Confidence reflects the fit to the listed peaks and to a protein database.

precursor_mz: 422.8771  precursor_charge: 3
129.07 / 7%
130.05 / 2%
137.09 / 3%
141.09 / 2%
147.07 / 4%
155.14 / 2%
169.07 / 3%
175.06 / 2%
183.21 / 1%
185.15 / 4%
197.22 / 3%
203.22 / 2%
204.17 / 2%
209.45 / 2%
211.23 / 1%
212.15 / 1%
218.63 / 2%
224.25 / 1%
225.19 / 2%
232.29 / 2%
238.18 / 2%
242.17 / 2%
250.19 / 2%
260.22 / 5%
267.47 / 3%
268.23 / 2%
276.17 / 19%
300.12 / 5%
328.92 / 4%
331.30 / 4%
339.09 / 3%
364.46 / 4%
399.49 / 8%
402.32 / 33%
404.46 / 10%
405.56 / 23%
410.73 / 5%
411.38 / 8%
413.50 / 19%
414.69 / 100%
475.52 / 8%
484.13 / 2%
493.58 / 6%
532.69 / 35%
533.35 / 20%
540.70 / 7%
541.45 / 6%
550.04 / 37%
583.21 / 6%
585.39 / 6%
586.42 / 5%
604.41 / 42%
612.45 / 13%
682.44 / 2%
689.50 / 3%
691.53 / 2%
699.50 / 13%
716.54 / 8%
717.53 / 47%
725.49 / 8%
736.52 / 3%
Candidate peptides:
#1 TTDFK(+8)DDK(+8)DR(+10)	very high
PTMs: a heavy SILAC label on K5, a heavy SILAC label on K8 and a heavy SILAC label on R10
Elemental formula: C33[13C]18H81N7[15N]8O21
Calculated mass: 1265.6098 Da
Precursor error: -0.3 ppm
Intensity explained: 11%
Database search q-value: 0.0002
Source protein: Arginine--tRNA ligase (argS, A6QER9)
Protein positions: 294-303
Organism: Staphylococcus aureus
What each peak is: y(4)^2 (276.17) | y(8)^2 (532.69) | b(2) (203.22) | a(2) (175.06) | y(7)^2 or b(8)-H2O^2 (475.52)

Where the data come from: The sample originates from Staphylococcus aureus subsp. aureus str. Newman. Recorded for this sample: strain: Newman; material: cells; medium: chemically defined medium without methionine; treatment: methionine addition after methionine deprivation; dose: 10 mM methionine. Digest: trypsin. Expect fragment mass errors of up to 0.5 m/z.